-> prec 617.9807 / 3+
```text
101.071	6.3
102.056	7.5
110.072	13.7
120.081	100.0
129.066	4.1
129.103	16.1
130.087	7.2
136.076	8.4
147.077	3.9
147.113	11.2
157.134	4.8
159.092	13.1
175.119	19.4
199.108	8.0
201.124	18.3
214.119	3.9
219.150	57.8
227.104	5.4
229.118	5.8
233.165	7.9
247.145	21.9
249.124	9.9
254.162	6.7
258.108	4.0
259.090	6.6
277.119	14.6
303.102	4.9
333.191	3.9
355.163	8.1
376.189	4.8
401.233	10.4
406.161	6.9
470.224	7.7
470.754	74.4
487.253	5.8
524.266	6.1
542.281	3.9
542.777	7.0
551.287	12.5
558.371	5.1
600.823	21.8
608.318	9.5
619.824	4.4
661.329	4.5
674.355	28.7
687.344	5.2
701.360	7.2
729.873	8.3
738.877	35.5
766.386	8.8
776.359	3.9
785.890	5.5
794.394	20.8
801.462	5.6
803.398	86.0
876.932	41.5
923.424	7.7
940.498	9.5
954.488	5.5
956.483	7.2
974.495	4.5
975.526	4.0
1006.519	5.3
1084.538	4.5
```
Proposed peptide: VFEEFVQGDEEVLRR - 99%
Protein: Inositol-trisphosphate 3-kinase A (ITPKA, P23677)
Location: 358-372
Protein's organism: Homo sapiens
Residues whose order the peaks leave open: G8-D9, E10-R14
Fragment assignments:
* 175.119 = y1
* 801.462 = y6
* 401.233 = y6²⁺
* 487.253 = y8²⁺
* 551.287 = y9²⁺
* 600.823 = y10²⁺
* 674.355 = y11²⁺
* 738.877 = y12²⁺
* 803.398 = y13²⁺
* 876.932 = y14²⁺
* 247.145 = b2
* 376.189 = b3
* 956.483 = y8-NH3
* 1084.538 = y9-NH3
* 542.281 = y9-H2O²⁺
* 542.777 = y9-NH3²⁺
* 729.873 = y12-H2O²⁺
* 794.394 = y13-H2O²⁺
* 219.150 = a2
* 201.124 = internal-EV-CO
* 229.118 = internal-EV
* 249.124 = internal-FE-CO
* 277.119 = internal-FE
* 406.161 = internal-FEE
* 101.071 = imm Q
* 102.056 = imm E
* 120.081 = imm F

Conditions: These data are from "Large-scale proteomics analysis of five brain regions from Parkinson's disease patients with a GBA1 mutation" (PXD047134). Sample from Homo sapiens. Sample details: material: brain tissue; clinical group: idiopathic Parkinson's disease. Cleavage enzyme: trypsin. The mass spectrometer used was Q Exactive HF, with HCD as the fragmentation method.